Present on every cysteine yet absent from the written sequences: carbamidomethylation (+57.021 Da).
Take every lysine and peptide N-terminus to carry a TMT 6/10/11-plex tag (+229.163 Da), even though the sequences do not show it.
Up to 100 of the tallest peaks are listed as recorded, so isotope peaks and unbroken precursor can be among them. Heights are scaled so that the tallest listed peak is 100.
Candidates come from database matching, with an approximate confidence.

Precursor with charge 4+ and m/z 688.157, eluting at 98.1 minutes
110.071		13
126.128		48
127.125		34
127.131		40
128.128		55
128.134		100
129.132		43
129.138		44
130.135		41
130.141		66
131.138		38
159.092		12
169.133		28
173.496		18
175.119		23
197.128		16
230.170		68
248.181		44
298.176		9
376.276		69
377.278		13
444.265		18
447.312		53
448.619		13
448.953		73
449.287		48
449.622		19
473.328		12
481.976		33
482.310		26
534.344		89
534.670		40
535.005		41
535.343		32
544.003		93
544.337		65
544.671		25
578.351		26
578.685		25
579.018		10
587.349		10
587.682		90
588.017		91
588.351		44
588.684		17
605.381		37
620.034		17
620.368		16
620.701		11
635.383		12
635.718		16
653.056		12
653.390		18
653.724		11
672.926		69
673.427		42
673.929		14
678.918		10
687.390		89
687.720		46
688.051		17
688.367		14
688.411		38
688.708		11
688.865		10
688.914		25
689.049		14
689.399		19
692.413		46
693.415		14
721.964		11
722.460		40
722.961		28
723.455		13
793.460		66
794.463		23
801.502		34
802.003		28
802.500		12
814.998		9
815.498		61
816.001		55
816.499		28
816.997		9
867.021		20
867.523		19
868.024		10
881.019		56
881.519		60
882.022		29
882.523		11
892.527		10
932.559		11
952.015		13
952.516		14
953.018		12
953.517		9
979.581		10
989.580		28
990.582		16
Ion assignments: 376.28 y1; 447.31 y2; 534.34 y3; 605.38 y4; 692.41 y5; 793.46 y6; 892.53 y7; 989.58 y8; 672.93 b6++; 448.95 b6+++; 722.46 b7++; 481.98 b7+++; 815.50 b8++; 544.00 b8+++; 881.02 b9++; 587.68 b9+++; 620.03 b10+++; 653.06 b11+++; 169.13 int. PV-CO; 197.13 int. PV; 298.18 int. PVT; 159.09 imm(W); 230.17 tag ion; 126.13 tag reporter; 127.13 tag reporter; 127.13 tag reporter; 128.13 tag reporter; 128.13 tag reporter; 129.13 tag reporter; 129.14 tag reporter; 130.14 tag reporter; 130.14 tag reporter; 131.14 tag reporter; 377.28 y1 isotope; 449.29 b6+++ isotope; 449.62 b6+++ 2nd isotope; 482.31 b7+++ isotope; 535.34 y3 isotope; 544.34 b8+++ isotope; 544.67 b8+++ 2nd isotope; 588.02 b9+++ isotope; 588.35 b9+++ 2nd isotope; 588.68 b9+++ 3rd isotope; 620.37 b10+++ isotope; 620.70 b10+++ 2nd isotope; 653.39 b11+++ isotope; 653.72 b11+++ 2nd isotope; 673.43 b6++ isotope; 673.93 b6++ 2nd isotope; 693.42 y5 isotope; 722.96 b7++ isotope; 794.46 y6 isotope; 816.00 b8++ isotope; 816.50 b8++ 2nd isotope; 817.00 b8++ 3rd isotope; 881.52 b9++ isotope; 882.02 b9++ 2nd isotope; 882.52 b9++ 3rd isotope; 990.58 y8 isotope
Top candidate: KEVGKDVWMPVTSASAK, confident
Molecular formula: C113[13C]16H213N25[15N]4O33S; Monoisotopic mass: 2748.6019 Da; Share of listed intensity explained: 74%; Cleavages seen: 11 of 16; Residues the ladder does not order: K1-D6

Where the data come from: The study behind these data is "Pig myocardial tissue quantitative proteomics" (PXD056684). Sample organism: Sus scrofa domesticus. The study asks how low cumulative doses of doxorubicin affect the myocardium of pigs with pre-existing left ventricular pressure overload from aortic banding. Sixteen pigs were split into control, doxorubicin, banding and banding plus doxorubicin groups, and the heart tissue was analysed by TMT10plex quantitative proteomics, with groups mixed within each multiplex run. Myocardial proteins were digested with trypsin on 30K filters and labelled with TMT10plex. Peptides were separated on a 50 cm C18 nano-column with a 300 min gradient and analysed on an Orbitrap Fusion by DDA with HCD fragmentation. The sample: strain: Large White; material: myocardial tissue. Proteins were subjected to digestion with trypsin. Setup: Orbitrap Fusion, HCD.